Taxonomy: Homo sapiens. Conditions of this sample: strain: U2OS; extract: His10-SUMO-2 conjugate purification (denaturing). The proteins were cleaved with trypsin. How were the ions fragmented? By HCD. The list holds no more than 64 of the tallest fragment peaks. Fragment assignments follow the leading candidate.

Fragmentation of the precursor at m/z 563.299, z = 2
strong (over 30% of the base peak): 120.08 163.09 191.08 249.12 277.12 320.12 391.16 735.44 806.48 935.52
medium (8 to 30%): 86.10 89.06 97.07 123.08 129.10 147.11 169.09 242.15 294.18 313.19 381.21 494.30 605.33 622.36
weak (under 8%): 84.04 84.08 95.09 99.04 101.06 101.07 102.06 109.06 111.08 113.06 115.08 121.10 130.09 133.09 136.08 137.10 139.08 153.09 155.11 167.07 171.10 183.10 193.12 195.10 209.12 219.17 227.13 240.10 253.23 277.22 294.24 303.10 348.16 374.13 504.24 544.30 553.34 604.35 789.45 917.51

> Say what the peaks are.
y1+ at 147.11 | y2+ at 294.18 | y3+ at 381.21 | y4+ at 494.30 | y5+ at 622.36 | y6+ at 735.44 | y7+ at 806.48 | y8+ at 935.52 | b1+ at 191.08 | b2+ at 320.12 | b3+ at 391.16 | b4+ at 504.24 | y1-H2O+ at 129.10 | y1-NH3+ at 130.09 | y5-H2O+ at 604.35 | y5-NH3+ at 605.33 | y7-NH3+ at 789.45 | y8-H2O+ at 917.51 | a1+ at 163.09 | internal-LQ at 242.15 | internal-ALQ at 313.19 | imm(E-H2O) at 84.04 | imm(K-NH3) at 84.08 | imm(L/I) at 86.10 | imm(Q) at 101.07 | imm(E) at 102.06 | imm(F) at 120.08

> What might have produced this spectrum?
1. [Carbamyl]-FEALQLSFK: 99%

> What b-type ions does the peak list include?
b1, b2, b3 and b4.

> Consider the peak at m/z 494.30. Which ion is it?
m/z: 494.30 | Ion: y4+ | Description: the last 4 residues (LSFK), charge 1+